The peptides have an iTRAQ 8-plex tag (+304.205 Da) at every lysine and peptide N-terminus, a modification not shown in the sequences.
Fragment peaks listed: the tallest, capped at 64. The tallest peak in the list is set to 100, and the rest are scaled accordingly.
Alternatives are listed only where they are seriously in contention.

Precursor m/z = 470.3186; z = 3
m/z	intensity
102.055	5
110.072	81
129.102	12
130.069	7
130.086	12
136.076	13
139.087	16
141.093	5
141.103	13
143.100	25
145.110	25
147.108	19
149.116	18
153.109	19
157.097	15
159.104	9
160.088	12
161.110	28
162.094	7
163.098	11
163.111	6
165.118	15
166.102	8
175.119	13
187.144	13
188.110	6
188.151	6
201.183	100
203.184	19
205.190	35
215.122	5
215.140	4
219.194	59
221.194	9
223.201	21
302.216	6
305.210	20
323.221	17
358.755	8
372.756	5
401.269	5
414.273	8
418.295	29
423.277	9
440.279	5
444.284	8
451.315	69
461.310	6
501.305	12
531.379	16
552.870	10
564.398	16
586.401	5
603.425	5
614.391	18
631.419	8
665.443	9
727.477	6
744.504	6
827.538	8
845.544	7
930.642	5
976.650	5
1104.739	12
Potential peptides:
  RGILTLK (prob. 0.98)
PTMs: only the fixed ones | Molecular formula: C50[13C]14H117N17[15N]2O15 | Mass error: -3.3 ppm | Bonds covered: 5 of 6 | Residues the ladder does not order: G2-I3
Ion assignments: y1 (451.32), y2 (564.40), y3 (665.44), b1 (461.31), b3 (631.42), b4 (744.50), b4(2+) (372.76), b5 (845.54), b5(2+) (423.28), b2-NH3 (501.31), b3-NH3 (614.39), b4-NH3 (727.48), b5-H2O (827.54), b5-H2O(2+) (414.27), a3 (603.43), cleaved tag (305.21)

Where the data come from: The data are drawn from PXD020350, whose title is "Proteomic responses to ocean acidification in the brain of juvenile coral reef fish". The biological material was derived from Acanthochromis polyacanthus. Cleavage enzyme: trypsin. Analysis was carried out on Q Exactive HF.